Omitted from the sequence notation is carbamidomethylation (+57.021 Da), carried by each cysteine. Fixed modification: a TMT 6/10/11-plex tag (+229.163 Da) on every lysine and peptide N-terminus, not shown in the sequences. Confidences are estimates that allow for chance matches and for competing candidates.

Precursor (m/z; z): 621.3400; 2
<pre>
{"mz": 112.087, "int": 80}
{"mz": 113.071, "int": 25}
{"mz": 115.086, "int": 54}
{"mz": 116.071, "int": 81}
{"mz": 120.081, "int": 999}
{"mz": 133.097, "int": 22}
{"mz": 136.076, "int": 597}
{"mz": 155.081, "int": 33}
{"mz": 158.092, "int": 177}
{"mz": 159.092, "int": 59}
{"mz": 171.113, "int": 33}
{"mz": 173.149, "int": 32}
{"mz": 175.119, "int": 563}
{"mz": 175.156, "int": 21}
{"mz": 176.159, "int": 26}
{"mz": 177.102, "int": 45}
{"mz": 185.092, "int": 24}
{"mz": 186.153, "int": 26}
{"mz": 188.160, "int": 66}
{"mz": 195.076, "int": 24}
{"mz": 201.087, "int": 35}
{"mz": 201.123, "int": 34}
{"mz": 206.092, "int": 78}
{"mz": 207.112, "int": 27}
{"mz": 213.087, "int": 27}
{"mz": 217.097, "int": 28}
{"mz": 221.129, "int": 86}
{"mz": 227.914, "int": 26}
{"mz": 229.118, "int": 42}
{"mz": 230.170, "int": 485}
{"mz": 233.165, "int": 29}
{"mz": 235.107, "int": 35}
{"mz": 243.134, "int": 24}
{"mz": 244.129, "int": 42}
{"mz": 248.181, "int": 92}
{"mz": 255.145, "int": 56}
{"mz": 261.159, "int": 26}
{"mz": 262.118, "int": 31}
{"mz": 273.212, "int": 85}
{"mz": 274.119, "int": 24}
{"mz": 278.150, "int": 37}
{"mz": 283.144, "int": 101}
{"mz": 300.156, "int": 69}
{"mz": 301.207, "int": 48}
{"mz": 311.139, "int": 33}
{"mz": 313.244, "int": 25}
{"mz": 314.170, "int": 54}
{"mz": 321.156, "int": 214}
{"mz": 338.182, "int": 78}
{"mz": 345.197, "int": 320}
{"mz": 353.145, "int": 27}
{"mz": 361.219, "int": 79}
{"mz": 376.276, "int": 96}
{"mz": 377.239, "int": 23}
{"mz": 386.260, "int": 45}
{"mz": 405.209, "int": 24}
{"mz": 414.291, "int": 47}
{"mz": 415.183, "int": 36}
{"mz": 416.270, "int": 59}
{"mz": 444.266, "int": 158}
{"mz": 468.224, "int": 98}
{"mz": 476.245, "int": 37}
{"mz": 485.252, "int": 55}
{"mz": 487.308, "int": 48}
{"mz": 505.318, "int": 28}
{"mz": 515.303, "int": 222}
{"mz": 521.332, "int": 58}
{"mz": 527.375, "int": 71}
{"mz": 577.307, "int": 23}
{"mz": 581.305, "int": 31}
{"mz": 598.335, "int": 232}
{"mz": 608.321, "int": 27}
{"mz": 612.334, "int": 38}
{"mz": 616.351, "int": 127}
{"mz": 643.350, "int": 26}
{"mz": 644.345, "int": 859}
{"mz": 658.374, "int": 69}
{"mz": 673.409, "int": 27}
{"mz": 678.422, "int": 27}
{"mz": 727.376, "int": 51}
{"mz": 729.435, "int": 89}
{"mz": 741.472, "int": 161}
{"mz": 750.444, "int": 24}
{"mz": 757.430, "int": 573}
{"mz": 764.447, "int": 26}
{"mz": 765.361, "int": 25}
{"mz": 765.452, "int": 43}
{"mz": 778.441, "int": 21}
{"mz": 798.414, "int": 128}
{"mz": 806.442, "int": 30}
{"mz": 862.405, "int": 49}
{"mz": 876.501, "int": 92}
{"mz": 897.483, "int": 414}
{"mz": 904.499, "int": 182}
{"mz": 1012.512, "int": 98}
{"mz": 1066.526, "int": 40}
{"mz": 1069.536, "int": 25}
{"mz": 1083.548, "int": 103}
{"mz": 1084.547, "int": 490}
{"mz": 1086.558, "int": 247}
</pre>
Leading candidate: DVAELFYR (0.99)
PTMs: only the fixed ones | Theoretical neutral mass: 1240.6655 Da | Bond coverage: 7 of 7 | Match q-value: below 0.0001 | Protein: AP-4 complex subunit mu-1 (AP4M1, O00189)
What each peak is:
Imm-R-17 112.09
Imm-F 120.08
Imm-Y 136.08
y1-17 158.09
VA internal 171.11
y1 175.12
AE internal 201.09
tag ion 230.17
LF-28 internal 233.17
EL internal 243.13
LF internal 261.16
FY-28 internal 283.14
VAE internal 300.16
FY internal 311.14
AEL internal 314.17
y2-17 321.16
y2 338.18
b1 345.20
a2 416.27
b2 444.27
y3-17 468.22
y3 485.25
a3 487.31
b3 515.30
y4-17 581.31
y4 598.34
precursor-18^2 612.33
a4 616.35
b4 644.35
y5 727.38
a5 729.44
b5 757.43
y6 798.41
a6 876.50
y7 897.48
b6 904.50

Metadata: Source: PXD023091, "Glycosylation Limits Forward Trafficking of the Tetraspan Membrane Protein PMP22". The sample under study is from Homo sapiens. Recorded for this sample: strain: HEK293; material: cell lysate; treatment: anti-myc co-immunoprecipitation (PMP22 bait); extract: anti-myc immunoprecipitate; method: TMT 6-plex, MudPIT LC-MS/MS. The enzyme used for digestion was trypsin. Fragment ions were generated by HCD.